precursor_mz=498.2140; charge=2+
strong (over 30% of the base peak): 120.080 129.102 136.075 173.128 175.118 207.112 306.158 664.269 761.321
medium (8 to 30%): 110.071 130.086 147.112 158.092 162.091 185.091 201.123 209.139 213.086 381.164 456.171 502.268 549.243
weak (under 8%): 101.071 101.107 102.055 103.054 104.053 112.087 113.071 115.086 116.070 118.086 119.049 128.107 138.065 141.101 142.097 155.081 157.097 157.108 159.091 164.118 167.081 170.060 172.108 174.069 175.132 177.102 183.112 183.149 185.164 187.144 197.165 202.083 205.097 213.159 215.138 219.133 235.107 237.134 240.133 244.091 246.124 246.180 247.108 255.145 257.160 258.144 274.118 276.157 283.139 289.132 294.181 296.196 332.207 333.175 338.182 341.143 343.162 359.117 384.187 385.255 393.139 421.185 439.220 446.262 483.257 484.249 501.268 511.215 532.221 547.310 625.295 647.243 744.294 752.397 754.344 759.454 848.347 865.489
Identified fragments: 175.118 y1 +R; 306.158 y2 +M; 421.185 y3 +D; 549.243 y4 +Q; 664.269 y5 +D; 761.321 y6 +P; 381.164 y6 2+; 848.347 y7 +S; 235.107 b2 +FS; 157.108 y1-H2O; 158.092 y1-NH3; 289.132 y2-NH3; 532.221 y4-NH3; 647.243 y5-NH3; 744.294 y6-NH3; 207.112 a2; 157.097 SP-CO internal; 167.081 SP-H2O internal; 185.091 SP internal; 213.086 PD internal; 244.091 DQ internal; 341.143 PDQ internal; 359.117 DQD internal; 456.171 PDQD internal; 101.071 Imm-Q; 104.053 Imm-M; 112.087 Imm-R-NH3; 120.080 Imm-F
Best match: FSPDQDMR
Assignment confidence: confident
Mods: none | Formula: C41H62N12O15S | Monoisotopic mass: 994.4178 Da | Precursor mass error: -4.4 ppm | Intensity explained: 53% | Cleavages seen: 7 of 7 | From protein: Uteroglobin (SCGB1A1, P11684) | Protein positions: 49-56 | Measured neutral mass: 994.413 Da | Specificity: one end was not made by the enzyme | Order not shown by the fragments: none

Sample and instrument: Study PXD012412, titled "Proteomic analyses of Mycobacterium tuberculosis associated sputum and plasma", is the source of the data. The study covers Mycobacterium tuberculosis and Homo sapiens. Sample conditions: extract: FASP tryptic digest. Proteolysis: trypsin. MS instrument: Q Exactive | fragmentation: HCD.